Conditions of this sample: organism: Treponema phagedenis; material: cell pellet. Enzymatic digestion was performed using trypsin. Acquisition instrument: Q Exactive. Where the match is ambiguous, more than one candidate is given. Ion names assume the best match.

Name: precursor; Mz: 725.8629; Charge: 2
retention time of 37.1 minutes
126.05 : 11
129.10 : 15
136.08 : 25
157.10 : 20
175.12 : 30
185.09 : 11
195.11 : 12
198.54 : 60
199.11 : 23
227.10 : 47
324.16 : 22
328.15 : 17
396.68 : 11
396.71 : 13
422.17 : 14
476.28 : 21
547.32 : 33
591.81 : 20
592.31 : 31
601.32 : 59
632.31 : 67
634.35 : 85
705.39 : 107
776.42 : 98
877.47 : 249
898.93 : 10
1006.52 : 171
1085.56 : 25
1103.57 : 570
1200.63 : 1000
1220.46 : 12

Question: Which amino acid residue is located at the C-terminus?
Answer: It is arginine (R).

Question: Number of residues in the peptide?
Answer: 14 residues.

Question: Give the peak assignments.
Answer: 175.12 is y1, 476.28 is y4, 547.32 is y5, 634.35 is y6, 705.39 is y7, 776.42 is y8, 877.47 is y9, 1006.52 is y10, 1103.57 is y11, 1200.63 is y12, 1085.56 is y11-H2O, 591.81 is y12-H2O²⁺, 157.10 is internal SP-CO, 185.09 is internal SP, 195.11 is internal PP, 199.11 is internal PE-CO, 227.10 is internal PE, 324.16 is internal PPE, 328.15 is internal PET, 136.08 is Imm-Y

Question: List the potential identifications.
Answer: YSPPETAASATSLR
Estimated confidence: 0.99
Runners-up: n/a

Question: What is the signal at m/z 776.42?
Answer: mz=776.42; ion=y8; description=the last 8 residues (AASATSLR), charge 1+

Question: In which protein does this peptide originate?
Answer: Uracil-DNA glycosylase-like domain-containing protein (FUT82_00260, A0AAF1DBA7, Treponema phagedenis), residues 31 to 44; number of other genes with the same peptide: 1.

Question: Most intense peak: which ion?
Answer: At m/z 1200.63 the ion is y12, which denotes the last 12 residues (PPETAASATSLR), charge 1+.

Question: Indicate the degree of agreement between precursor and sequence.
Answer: The calculated m/z comes out at 725.8623, for an error of +0.9 ppm.